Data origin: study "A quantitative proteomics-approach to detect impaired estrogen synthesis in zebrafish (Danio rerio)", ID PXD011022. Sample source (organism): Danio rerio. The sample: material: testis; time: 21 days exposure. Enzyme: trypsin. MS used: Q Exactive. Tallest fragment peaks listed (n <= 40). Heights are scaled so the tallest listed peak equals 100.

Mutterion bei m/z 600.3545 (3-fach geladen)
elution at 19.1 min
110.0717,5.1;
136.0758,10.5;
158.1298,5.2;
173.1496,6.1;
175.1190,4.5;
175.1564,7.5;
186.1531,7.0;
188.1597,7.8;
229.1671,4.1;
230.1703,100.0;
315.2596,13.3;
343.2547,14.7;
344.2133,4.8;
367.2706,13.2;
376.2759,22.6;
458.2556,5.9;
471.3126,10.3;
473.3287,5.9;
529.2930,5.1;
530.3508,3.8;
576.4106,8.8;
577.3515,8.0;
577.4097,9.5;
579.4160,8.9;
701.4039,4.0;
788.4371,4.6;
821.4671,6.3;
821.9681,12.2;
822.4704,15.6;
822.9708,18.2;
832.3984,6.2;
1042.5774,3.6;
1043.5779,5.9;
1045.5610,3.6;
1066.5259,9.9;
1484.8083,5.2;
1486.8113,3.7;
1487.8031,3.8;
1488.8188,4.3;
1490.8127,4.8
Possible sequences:
- [TMT6plex]-LQETSYDK[TMT6plex]K[TMT6plex], probability 99%
Monoisotopic mass: 1798.0445 Da
Precursor mass error: -1.6 ppm
Protein match: Translationally-controlled tumor protein homolog (tpt1, Q9DGK4)
Organism: Danio rerio
Labelled peaks:
  376.2759 y1
  367.2706 y2^2+
  343.2547 b1
  471.3126 b2
  701.4039 b4
  788.4371 b5
  1066.5259 b7
  315.2596 a1
  136.0758 imm(Y)
  230.1703 tag ion